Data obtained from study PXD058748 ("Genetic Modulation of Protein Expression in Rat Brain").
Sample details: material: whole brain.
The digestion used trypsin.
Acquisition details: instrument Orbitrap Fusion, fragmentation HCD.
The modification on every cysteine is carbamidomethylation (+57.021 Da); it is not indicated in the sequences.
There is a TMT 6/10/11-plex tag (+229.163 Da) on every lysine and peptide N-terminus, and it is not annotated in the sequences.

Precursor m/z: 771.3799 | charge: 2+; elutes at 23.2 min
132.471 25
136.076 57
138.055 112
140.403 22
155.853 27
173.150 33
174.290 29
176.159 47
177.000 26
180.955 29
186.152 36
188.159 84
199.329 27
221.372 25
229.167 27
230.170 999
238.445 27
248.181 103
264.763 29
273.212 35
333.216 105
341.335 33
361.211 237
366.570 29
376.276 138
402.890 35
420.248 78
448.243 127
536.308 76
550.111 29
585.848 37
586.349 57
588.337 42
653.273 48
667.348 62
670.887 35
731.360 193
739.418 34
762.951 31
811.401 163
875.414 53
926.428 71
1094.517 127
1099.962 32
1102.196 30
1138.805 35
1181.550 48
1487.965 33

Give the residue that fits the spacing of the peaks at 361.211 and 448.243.
Gap 87.032: serine (S), residue mass 87.032.

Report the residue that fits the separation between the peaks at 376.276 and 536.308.
They sit 160.032 apart, and that matches cysteine (C) with carbamidomethylation (residue mass 160.031).

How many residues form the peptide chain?
10 residues long.

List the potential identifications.
MSPADGSMCK
Est. probability: 0.99

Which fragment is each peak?
tag ion 230.170
a1 333.216
b1 361.211
y1 376.276
a2 420.248
b2 448.243
y2 536.308
y3 667.348
b5 731.360
y5 811.401
b7 875.414
y6 926.428
y8 1094.517
y9 1181.550

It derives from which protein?
Spondin-1 (Spon1, P35446), residues 587 to 596 (not unique: other genes encoding it, 1).

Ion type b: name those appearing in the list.
b1, b2, b5 and b7.